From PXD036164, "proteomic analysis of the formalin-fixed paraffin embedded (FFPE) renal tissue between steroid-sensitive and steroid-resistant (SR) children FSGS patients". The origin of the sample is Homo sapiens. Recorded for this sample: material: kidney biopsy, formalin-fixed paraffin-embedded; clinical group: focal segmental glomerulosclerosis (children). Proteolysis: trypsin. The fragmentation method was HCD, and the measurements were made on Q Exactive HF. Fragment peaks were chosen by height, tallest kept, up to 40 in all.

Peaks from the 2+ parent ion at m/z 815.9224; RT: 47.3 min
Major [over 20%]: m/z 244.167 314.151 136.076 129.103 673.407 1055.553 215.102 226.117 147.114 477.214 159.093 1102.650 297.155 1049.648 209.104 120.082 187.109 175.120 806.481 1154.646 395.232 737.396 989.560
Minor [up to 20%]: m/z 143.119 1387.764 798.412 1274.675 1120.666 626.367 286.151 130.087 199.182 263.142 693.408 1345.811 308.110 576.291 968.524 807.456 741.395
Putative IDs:
1. [+27.9949]-VWYVSNIDGTHIAK | high, 90%
PTMs: formylation on the N-terminus; Chemical formula: C75H111N19O22; Explained intensity: 38%; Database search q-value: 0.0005; Measured neutral mass: 1629.830 Da; Order not fixed by the main ion series: V1-W2, N6-I7, G9-A13
Matched peaks: y1 147.114, y6 626.367, y7 741.395, y9 968.524, y10 1055.553, b2 314.151, b3 477.214, b4 576.291, y1-H2O 129.103, y1-NH3 130.087, a2 286.151, Imm-Y 136.076, Imm-W 159.093